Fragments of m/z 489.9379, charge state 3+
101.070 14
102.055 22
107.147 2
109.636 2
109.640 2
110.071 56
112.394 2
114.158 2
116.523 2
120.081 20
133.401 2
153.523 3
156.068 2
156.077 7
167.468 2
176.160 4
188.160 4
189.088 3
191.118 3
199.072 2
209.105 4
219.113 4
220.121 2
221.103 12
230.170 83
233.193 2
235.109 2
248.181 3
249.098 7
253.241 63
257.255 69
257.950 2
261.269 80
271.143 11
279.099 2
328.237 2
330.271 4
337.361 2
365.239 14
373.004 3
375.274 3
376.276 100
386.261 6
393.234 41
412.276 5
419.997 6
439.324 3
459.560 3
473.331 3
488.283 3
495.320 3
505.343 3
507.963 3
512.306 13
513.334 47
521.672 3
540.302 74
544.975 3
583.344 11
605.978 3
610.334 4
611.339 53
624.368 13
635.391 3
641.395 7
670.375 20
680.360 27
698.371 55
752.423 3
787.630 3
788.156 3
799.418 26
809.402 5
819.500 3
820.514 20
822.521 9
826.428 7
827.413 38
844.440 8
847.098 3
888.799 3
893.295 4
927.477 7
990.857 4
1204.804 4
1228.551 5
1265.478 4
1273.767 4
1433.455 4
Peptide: [TMT6plex]-YFASEQHK[TMT6plex] (prob. 99%)
Mods: a TMT 6/10/11-plex tag on the N-terminus and a TMT 6/10/11-plex tag on K8
Chemical formula: C62[13C]8H104N14[15N]2O18
Theoretical neutral mass: 1466.7924 Da
Share of listed intensity explained: 62%
Cleavages seen: 7 of 7
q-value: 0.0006
Protein: 3-hydroxyanthranilate 3,4-dioxygenase (MGAL_10B064668, A0A8B6H4A0)
Residues: 139-146
Precursor neutral mass: 1466.792 Da
Peak annotations: 101.070 immonium Q, 102.055 immonium E, 110.071 immonium H, 120.081 immonium F, 191.118 internal-FA-CO, 219.113 internal-FA, 230.170 intact tag, 365.239 a1, 376.276 y1, 393.234 b1, 512.306 a2, 513.334 y2, 540.302 b2, 583.344 a3, 611.339 b3, 624.368 y3-NH3, 641.395 y3, 670.375 a4, 680.360 b4-H2O, 698.371 b4, 752.423 y4-H2O, 799.418 a5, 809.402 b5-H2O, 827.413 b5

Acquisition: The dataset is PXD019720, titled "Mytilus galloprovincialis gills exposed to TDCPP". The sample analysed here came from Mytilus galloprovincialis. The digesting enzyme was trypsin. Instrument: LTQ Orbitrap Elite.